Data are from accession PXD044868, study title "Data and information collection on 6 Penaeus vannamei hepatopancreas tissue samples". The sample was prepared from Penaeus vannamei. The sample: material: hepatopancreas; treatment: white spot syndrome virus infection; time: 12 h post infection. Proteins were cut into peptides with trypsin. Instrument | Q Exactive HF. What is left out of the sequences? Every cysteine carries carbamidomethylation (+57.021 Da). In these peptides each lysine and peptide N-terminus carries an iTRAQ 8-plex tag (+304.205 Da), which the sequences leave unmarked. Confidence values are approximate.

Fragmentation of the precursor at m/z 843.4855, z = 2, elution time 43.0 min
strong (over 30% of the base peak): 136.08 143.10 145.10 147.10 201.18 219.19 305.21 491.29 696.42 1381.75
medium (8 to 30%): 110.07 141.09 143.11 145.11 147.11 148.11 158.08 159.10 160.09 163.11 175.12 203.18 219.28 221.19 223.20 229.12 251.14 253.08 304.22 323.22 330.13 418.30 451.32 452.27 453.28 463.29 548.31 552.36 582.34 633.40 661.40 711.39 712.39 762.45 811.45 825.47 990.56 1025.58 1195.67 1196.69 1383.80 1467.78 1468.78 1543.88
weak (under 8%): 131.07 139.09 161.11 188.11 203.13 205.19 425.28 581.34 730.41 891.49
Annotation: y1 = 451.32, y2 = 552.36, y4 = 696.42, y5 = 811.45, y7 = 1025.58, y9 = 1195.67, b1 = 491.29, b2 = 548.31, b3 = 661.40, b4 = 762.45, b6 = 990.56, a1 = 463.29, a3 = 633.40
Match: WGLTLDGSTK 99%
PTMs: only the fixed ones | Calculated monoisotopic mass: 1684.9609 Da | Mass error: -2.7 ppm | Share of listed intensity explained: 22% | Backbone bonds with an ion: 8 of 9 | From protein: Nucleoplasmin isoform 1-like protein (C7M84_008446, A0A423T9I4) | Position in protein: 10-19 | Observed mass: 1684.956 Da | Order not fixed by the main ion series: G7-S8